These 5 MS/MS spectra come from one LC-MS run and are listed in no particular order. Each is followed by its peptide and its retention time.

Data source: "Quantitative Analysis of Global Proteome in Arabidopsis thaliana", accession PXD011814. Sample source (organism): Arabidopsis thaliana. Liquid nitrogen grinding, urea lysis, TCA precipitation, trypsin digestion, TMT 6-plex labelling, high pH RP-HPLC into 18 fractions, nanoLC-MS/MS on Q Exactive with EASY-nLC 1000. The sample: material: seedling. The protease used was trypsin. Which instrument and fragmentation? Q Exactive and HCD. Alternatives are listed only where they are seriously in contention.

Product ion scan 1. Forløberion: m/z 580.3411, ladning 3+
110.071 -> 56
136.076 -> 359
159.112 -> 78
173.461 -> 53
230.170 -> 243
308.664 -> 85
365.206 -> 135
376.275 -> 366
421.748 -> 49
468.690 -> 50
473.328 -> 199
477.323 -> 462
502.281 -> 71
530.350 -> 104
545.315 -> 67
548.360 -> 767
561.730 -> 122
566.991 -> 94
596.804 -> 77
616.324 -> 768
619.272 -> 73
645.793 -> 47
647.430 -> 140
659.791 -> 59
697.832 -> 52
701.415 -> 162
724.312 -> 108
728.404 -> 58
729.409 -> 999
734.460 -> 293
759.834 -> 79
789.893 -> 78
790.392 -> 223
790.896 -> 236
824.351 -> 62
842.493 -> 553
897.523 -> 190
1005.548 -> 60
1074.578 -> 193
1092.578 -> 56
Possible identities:
- [TMT6plex]-NTGNLLYSVATK[TMT6plex] (confidence 99%)
Explained peaks:
136.076	Y immonium
230.170	tag ion
376.275	y1
477.323	y2
502.281	b3
530.350	y3-H2O
548.360	y3
616.324	b4
647.430	y4
701.415	a5
729.409	b5
734.460	y5
842.493	b6
897.523	y6
1005.548	b7
1074.578	b8-H2O
1092.578	b8
RT (min): 27.7

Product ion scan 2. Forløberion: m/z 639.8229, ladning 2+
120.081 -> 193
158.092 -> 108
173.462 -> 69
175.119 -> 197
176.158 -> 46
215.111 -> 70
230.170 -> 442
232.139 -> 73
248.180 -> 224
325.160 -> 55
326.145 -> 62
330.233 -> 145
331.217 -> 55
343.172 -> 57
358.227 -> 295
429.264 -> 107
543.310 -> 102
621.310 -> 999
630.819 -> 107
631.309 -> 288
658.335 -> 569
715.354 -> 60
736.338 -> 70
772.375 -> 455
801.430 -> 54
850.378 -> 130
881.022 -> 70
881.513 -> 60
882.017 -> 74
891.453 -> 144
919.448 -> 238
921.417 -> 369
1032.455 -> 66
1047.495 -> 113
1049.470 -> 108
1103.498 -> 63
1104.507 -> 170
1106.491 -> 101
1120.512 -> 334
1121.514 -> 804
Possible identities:
- [TMT6plex]-QANDGGFQGR (confidence 99%)
Explained peaks:
120.081	F immonium
158.092	y1-NH3
175.119	y1
215.111	y2-NH3
230.170	tag ion
232.139	y2
330.233	a1
343.172	y3-NH3
358.227	b1
429.264	b2
543.310	b3
621.310	y6
630.819	prec-H2O++
631.309	prec-NH3++
658.335	b4
715.354	b5
736.338	y7
772.375	b6
850.378	y8
891.453	a7
919.448	b7
921.417	y9
1047.495	b8
RT (min): 12.8

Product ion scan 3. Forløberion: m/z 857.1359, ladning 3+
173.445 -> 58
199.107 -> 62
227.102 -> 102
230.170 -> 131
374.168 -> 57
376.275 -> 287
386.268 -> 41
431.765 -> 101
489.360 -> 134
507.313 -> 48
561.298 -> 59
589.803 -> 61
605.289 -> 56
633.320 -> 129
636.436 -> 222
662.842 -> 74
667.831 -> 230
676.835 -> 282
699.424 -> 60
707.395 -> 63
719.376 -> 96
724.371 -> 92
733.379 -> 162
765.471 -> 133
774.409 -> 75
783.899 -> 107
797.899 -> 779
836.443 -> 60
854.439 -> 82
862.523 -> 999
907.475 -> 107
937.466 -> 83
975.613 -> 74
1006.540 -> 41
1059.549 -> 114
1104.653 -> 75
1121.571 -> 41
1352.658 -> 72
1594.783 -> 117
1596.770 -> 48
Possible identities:
- [TMT6plex]-RPSSSFTEGSSIEIPEFLK[TMT6plex] (confidence 99%)
Explained peaks:
199.107	int(PE-CO)
227.102	int(PE)
230.170	tag ion
374.168	int(PEF)
376.275	y1
386.268	b1
431.765	y5++
489.360	y2
561.298	b8++
589.803	b9++
633.320	b10++
636.436	y3
667.831	b11-H2O++
676.835	b11++
724.371	b12-H2O++
733.379	b12++
765.471	y4
797.899	b13++
854.439	b14++
862.523	y5
975.613	y6
1104.653	y7
1121.571	b8
1352.658	b11
1594.783	b13
RT (min): 31.1

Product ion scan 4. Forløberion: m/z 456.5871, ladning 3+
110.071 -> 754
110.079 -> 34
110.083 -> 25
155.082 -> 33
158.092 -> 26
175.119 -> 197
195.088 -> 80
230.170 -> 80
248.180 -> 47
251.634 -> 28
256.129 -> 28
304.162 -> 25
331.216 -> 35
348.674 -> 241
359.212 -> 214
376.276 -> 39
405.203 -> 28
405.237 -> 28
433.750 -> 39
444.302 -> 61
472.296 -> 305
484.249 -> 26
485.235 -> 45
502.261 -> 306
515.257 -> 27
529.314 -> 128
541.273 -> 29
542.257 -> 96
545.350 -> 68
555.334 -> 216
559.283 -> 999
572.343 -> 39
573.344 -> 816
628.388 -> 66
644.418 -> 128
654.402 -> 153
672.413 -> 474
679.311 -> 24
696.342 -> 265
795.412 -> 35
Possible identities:
- [TMT6plex]-EITVHGPTER (confidence 99%)
Explained peaks:
110.071	H immonium
155.082	int(GP)
158.092	y1-NH3
175.119	y1
195.088	int(HG)
230.170	tag ion
251.634	y4++
256.129	int(GPT)
304.162	y2
331.216	a1
348.674	y6++
359.212	b1
405.237	b5++
433.750	b6++
444.302	a2
472.296	b2
484.249	y4-H2O
485.235	y4-NH3
502.261	y4
541.273	y5-H2O
542.257	y5-NH3
545.350	a3
555.334	b3-H2O
559.283	y5
573.344	b3
644.418	a4
654.402	b4-H2O
672.413	b4
679.311	y6-NH3
696.342	y6
795.412	y7
RT (min): 15.1

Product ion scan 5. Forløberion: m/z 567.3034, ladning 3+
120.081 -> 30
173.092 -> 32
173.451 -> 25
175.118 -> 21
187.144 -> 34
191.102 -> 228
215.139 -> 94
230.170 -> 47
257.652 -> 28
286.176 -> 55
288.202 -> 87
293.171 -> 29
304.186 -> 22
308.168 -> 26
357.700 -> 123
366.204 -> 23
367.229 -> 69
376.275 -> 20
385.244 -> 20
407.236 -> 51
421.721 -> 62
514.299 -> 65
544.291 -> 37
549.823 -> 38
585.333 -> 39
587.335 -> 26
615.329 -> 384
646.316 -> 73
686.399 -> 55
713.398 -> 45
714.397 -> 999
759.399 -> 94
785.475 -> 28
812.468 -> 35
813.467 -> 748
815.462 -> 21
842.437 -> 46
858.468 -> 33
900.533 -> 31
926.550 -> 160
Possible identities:
- [TMT6plex]-HFAEQVLNEDLR (confidence 99%)
Explained peaks:
120.081	F immonium
175.118	y1
230.170	tag ion
257.652	b2++
288.202	y2
293.171	b3++
367.229	b1
421.721	b5++
514.299	b2
585.333	b3
646.316	y5
759.399	y6
842.437	b5
858.468	y7
RT (min): 24.0